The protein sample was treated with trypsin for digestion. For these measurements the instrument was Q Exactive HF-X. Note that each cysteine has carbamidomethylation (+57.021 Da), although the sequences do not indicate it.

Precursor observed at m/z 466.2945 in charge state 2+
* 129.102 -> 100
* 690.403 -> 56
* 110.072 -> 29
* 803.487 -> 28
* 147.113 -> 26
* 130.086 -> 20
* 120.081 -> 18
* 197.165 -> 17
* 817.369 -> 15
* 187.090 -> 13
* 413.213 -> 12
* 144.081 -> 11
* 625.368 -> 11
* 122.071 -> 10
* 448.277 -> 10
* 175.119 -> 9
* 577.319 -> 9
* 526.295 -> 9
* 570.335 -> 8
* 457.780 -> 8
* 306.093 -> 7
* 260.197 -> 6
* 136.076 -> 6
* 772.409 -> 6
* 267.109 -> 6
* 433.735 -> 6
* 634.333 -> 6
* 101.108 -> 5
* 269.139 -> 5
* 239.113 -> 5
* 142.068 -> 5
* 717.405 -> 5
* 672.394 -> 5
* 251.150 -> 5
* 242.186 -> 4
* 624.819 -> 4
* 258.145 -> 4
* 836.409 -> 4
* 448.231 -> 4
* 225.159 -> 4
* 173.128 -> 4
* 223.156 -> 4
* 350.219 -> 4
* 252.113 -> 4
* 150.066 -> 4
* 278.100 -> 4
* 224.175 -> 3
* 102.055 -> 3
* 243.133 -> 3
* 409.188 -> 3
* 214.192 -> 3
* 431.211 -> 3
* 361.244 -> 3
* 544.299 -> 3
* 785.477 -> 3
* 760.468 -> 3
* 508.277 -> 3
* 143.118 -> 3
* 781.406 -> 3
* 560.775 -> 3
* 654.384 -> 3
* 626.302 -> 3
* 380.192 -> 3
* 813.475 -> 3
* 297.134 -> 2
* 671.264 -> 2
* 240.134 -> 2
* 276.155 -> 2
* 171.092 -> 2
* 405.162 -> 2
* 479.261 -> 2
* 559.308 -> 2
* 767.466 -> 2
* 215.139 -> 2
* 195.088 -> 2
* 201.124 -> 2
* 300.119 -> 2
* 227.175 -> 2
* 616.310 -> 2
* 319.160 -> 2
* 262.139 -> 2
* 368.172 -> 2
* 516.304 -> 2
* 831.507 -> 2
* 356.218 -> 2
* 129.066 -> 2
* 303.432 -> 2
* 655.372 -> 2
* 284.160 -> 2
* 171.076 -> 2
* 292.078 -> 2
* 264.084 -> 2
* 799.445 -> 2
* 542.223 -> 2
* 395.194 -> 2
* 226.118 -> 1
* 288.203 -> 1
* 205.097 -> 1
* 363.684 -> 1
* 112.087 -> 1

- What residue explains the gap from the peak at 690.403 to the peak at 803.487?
  The distance between the peaks is 113.084, which fits the residue mass of leucine or isoleucine (L/I), 113.084.

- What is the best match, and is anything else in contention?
  KILESTLK (near certain)

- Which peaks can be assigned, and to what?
  * 147.113 = y1
* 260.197 = y2
* 361.244 = y3
* 448.277 = y4
* 577.319 = y5
* 690.403 = y6
* 803.487 = y7
* 242.186 = b2
* 672.394 = b6
* 785.477 = b7
* 129.102 = y1-H2O
* 130.086 = y1-NH3
* 559.308 = y5-H2O
* 224.175 = b2-H2O
* 225.159 = b2-NH3
* 654.384 = b6-H2O
* 655.372 = b6-NH3
* 767.466 = b7-H2O
* 101.108 = a1
* 214.192 = a2
* 457.780 = precursor-NH3++
* 356.218 = ILE internal
* 431.211 = LEST internal
* 102.055 = imm(E)

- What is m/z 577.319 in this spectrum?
  m/z 577.319 is assigned as y5, that is, the last 5 residues (ESTLK), charge 1+.

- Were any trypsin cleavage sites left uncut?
  Uncut after K1; total 1.

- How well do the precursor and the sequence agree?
  The deviation from the calculated m/z of 466.2948 is -0.6 ppm.